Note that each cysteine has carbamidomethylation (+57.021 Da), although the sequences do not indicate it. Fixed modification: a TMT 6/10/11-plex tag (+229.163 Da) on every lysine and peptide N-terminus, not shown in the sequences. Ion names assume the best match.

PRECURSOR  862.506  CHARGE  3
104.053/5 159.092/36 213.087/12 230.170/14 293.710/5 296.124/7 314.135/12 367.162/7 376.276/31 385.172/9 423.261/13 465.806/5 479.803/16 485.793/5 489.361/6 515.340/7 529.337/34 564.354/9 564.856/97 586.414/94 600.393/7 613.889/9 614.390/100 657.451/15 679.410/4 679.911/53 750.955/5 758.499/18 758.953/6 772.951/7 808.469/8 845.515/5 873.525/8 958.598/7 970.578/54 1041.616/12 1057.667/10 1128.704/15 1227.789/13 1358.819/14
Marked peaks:
104.053	M immonium
159.092	W immonium
213.087	internal PD
230.170	whole tag
293.710	y3^2+
296.124	internal PDT-H2O
314.135	internal PDT
376.276	y1
385.172	internal APDT
423.261	b3^2+
479.803	b4^2+
485.793	y7^2+
489.361	y2
529.337	b5^2+
564.856	b6^2+
586.414	y3
614.390	b7^2+
657.451	y4
679.911	b8^2+
758.499	y5
772.951	b9^2+
808.469	b10^2+
845.515	b3
873.525	y6
958.598	b4
970.578	y7
1041.616	y8
1057.667	b5
1128.704	b6
1358.819	b8
Candidate sequences:
1. KEELVAVMWAPDTAPIK - near certain, 99%
Modified residues: only the fixed ones | Explained intensity: 91% | Cleavages seen: 14 of 16 | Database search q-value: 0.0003 | Source protein: Cofilin 1 (non-muscle), like (cfl1l, I3JUP2) | Position in protein: 92-108 | Taxon: Oreochromis niloticus | Observed mass: 2584.496 Da

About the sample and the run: The biological material was derived from Oreochromis niloticus niloticus. Sample details: fraction: 5. Proteins were proteolysed with trypsin. Instrument = Q Exactive; fragmentation = HCD.